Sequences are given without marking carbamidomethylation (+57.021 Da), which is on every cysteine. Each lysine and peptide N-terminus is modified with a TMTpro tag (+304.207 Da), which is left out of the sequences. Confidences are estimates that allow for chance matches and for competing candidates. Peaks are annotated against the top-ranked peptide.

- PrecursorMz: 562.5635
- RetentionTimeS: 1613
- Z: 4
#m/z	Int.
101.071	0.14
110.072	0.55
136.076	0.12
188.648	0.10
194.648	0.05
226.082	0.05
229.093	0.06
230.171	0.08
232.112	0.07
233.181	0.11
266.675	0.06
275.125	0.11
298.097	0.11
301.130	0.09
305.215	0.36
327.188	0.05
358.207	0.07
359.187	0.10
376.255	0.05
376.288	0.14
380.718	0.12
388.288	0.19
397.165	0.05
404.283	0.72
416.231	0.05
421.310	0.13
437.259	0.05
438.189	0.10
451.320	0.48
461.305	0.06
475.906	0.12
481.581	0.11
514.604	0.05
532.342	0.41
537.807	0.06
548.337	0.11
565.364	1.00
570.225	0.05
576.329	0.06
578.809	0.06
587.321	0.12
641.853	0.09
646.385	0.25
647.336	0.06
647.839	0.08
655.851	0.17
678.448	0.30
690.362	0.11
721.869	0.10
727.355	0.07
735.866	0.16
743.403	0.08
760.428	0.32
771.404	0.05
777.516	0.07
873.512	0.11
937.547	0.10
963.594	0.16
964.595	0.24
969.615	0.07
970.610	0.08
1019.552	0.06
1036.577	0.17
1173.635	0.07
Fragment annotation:
y2	565.364
b1	404.283
imm H	110.072
y1	451.320
b2	532.342
intact tag	305.215
b4	760.428
y3	678.448
b3	646.385
b8²⁺	655.851
b6	1036.577
b9²⁺	735.866
a1	376.288
imm Q	101.071
imm Y	136.076
b7²⁺	587.321
b5	873.512
internal-HC	298.097
internal-HH	275.125
y2-NH3	548.337
internal-YHH	438.189
y5	937.547
internal-YH	301.130
b4-NH3	743.403
b8-NH3²⁺ M+1	647.839
b9-NH3²⁺	727.355
b7	1173.635
y4	777.516
y6²⁺	537.807
internal-NN	229.093
b7-NH3²⁺	578.809
b8-NH3²⁺	647.336
b6-NH3	1019.552
internal-HCV	397.165
Putative peptide: VQNNLYHHCVINK [0.99]
PTMs: only the fixed ones | Elemental formula: C87[13C]14H161N25[15N]4O26S | Calculated mass: 2246.2239 Da | Error: +0.4 ppm | Cleavages seen: 12 of 12 | Source protein: Nuclear pore complex protein Nup160 (NUP160, Q12769) | Location: 1301-1313 | Taxon: Homo sapiens | Measured neutral mass: 2246.225 Da

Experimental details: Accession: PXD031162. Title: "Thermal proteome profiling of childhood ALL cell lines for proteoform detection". The sample originates from Homo sapiens. Cells heated 3 min at 8 temperatures (41–63 °C), freeze-thaw lysis, soluble fraction digested with Lys-C/trypsin, TMTpro 16-plex labeled (two cell lines per set), HiRIEF fractionation (pI 3-10), nanoLC C18 on Q Exactive HF, DDA top5 HCD. Sample conditions: material: cells; health: childhood B cell precursor acute lymphoblastic leukemia; extract: soluble protein after heat treatment; fraction: 57. Digestion enzyme: trypsin. How were the spectra acquired? On Q Exactive HF, using HCD.